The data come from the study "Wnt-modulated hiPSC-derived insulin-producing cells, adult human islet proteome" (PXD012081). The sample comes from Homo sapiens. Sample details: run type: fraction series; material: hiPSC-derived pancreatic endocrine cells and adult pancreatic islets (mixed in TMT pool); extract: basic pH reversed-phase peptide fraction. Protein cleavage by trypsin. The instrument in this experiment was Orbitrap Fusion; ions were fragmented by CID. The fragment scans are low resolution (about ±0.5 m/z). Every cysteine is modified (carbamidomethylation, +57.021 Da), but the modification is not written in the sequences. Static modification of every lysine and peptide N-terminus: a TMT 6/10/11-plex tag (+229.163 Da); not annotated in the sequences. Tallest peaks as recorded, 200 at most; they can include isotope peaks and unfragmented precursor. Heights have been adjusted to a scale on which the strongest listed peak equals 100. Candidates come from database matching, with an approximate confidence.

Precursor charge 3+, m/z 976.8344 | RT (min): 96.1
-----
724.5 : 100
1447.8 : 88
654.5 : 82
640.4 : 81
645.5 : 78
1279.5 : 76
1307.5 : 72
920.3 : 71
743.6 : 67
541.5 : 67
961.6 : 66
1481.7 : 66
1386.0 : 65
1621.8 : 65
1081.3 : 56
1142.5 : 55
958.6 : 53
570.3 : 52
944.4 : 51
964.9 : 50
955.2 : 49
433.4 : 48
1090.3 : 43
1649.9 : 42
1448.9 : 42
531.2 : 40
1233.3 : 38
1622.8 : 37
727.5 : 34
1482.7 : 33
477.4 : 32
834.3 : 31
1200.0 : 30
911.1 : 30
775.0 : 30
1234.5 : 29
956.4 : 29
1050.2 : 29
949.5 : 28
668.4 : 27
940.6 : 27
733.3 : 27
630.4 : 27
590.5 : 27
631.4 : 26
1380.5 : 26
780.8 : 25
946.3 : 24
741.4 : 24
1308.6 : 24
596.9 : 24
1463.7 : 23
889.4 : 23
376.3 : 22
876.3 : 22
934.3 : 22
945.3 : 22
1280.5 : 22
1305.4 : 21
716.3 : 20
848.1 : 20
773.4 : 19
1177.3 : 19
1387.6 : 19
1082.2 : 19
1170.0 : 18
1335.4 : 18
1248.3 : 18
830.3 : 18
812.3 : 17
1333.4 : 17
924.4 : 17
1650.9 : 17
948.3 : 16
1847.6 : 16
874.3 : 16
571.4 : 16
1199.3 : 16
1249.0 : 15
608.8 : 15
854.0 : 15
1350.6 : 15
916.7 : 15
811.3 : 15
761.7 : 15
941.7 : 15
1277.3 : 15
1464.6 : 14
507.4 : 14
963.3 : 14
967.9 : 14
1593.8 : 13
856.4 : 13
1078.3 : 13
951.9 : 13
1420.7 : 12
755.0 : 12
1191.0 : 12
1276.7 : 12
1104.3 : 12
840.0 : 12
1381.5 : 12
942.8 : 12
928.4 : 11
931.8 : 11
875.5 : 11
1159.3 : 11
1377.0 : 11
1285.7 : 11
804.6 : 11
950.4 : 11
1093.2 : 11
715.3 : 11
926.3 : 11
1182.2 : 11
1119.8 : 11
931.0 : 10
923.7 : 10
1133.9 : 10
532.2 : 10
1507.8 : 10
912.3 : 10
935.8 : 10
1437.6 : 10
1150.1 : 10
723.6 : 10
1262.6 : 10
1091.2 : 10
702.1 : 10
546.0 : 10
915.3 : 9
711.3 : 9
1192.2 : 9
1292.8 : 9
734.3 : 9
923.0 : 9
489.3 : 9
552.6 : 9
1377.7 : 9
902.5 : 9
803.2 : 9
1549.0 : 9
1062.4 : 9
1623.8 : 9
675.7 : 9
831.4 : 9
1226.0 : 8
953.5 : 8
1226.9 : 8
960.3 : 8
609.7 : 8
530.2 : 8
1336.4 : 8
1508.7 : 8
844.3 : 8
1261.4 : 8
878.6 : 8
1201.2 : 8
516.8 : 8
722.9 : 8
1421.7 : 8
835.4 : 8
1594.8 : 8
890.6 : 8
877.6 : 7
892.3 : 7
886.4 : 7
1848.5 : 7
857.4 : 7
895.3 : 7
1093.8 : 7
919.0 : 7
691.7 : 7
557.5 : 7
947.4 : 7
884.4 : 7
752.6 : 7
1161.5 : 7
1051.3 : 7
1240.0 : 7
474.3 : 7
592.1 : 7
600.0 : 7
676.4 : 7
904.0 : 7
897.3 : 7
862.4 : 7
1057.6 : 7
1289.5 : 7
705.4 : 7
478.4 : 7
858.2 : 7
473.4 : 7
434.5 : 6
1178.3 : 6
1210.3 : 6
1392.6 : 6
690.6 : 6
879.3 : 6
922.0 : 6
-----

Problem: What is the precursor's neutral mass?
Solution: 2927.481 Da, where the mass equals 3 times (m/z − 1.00728).

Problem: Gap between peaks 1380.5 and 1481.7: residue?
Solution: The spacing comes out at 101.2. That corresponds to threonine (T), residue mass 101.0.

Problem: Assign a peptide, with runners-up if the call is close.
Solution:
1. EGDVLSNCEFTPAPTPQEHLTK, probability 0.99

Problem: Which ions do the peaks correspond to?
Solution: y1 at 376.3; y2 at 477.4; y2 13C at 478.4; b3 at 531.2; b3 13C at 532.2; y7++ at 541.5; y3 at 590.5; y8++ at 592.1; b4 at 630.4; y9++ at 640.4; y11++ at 724.5; y4 at 727.5; b11++ at 741.4; b5 at 743.6; y12++ at 775.0; b6 at 830.3; b6 13C at 831.4; y5 at 856.4; y5 13C at 857.4; y14-H2O++ at 904.0; b15++ at 924.4; b7 at 944.4; b7 13C at 945.3; y16++ at 1050.2; y7 at 1081.3; y7 13C at 1082.2; y17++ at 1093.8; y18++ at 1150.1; b19++ at 1170.0; y19++ at 1200.0; y9 at 1279.5; y9 13C at 1280.5; y21++ at 1285.7; y10 at 1350.6; b10 at 1380.5; b10 13C at 1381.5; y11 at 1447.8; y11 13C at 1448.9; b11 at 1481.7; b11 13C at 1482.7; y12 at 1549.0; b13 at 1649.9; b13 13C at 1650.9

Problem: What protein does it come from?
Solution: Tetratricopeptide repeat protein 27 (TTC27, Q6P3X3), residues 292 to 313.